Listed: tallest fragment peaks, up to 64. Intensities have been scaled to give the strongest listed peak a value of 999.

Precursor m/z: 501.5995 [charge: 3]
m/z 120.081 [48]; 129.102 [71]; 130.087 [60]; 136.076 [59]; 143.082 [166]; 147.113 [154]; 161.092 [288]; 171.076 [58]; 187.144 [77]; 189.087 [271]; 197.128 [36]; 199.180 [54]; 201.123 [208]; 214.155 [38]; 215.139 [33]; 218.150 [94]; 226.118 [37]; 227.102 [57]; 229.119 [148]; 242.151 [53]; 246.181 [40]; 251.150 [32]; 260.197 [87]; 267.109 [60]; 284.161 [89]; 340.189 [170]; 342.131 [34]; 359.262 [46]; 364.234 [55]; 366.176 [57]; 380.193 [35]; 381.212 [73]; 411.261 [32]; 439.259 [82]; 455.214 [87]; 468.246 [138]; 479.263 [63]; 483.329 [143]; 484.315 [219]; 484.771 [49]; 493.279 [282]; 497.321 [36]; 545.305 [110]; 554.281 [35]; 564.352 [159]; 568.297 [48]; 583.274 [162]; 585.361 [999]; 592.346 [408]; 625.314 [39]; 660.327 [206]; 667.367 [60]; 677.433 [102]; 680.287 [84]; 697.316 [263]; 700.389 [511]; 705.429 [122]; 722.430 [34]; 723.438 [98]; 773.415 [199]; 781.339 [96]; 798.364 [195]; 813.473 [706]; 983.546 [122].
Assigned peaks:
| m/z | ion |
|---|---|
| 147.113 | y1+ +K |
| 218.150 | y2+ +A |
| 381.212 | y3+ +Y |
| 468.246 | y4+ +S |
| 583.274 | y5+ +D |
| 697.316 | y6+ +N |
| 798.364 | y7+ +T |
| 364.234 | b3+ +LLH |
| 493.279 | b4+ +E |
| 592.346 | b5+ +V |
| 705.429 | b6+ +L |
| 129.102 | y1-H2O+ |
| 130.087 | y1-NH3+ |
| 201.123 | y2-NH3+ |
| 680.287 | y6-NH3+ |
| 781.339 | y7-NH3+ |
| 199.180 | a2+ |
| 564.352 | a5+ |
| 677.433 | a6+ |
| 366.176 | int. HEV |
| 380.193 | int. LHE |
| 479.263 | int. LHEV |
| 136.076 | Imm-Y |
Leading candidate: LLHEVLTNDSYAK
Confidence: near certain, 99%
Matched intensity: 34%; Source protein: UDP-glucuronosyltransferase 2B31-like (LOC113498708, A0A7E5W285); Location: 418-430; Taxon: Trichoplusia ni; Order not fixed by the main ion series: L1-H3

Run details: Organisms in this study: Spodoptera frugiperda and Trichoplusia ni. Sample details: strain: High Five; material: cells; extract: tryptic peptides, high pH reversed-phase prefractionated; method: MaxQuant Andromeda peak list, HCD FTMS. Protease used: trypsin. The peak lists were processed by MaxQuant, which moves fragments of known charge to their 1+ m/z.